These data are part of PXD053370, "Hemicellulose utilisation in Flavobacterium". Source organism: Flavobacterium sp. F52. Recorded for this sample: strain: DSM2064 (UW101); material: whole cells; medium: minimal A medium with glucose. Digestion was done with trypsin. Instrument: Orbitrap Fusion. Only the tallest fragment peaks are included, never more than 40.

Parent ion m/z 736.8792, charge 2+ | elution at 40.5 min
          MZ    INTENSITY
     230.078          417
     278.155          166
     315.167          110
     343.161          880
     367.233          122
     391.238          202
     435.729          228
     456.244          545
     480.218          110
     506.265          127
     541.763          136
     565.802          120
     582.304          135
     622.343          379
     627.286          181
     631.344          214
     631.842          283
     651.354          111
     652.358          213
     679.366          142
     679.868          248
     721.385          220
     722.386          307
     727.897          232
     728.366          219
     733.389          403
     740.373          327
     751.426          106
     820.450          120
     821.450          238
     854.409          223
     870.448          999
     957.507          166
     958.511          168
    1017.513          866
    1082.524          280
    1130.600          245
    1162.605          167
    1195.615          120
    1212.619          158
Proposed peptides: {"DNLLFHNIDLMK": "99%"}
Calculated monoisotopic mass: 1471.7493 Da; Explained intensity: 68%; Backbone bonds with an ion: 10 of 11; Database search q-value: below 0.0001; Source protein: Arginine decarboxylase (speA, A0AAC9D535); Location: 25-36; Residues whose order the peaks leave open: M11-K12
Fragment assignments: 870.448 = y7 | 343.161 = b3 | 1017.513 = y8 | 456.244 = b4 | 230.078 = b2 | 733.389 = y6 | 622.343 = y10++ | 740.373 = b6 | 1082.524 = b9 | 1130.600 = y9 | 435.729 = y7++ | 854.409 = b7 | 728.366 = p-NH3++ | 391.238 = y3 | 278.155 = y2 | 679.366 = y11++ | 541.763 = b9++ | 506.265 = y4 | 565.802 = y9++ | 1195.615 = b10 | 315.167 = a3 | 480.218 = int(HNID)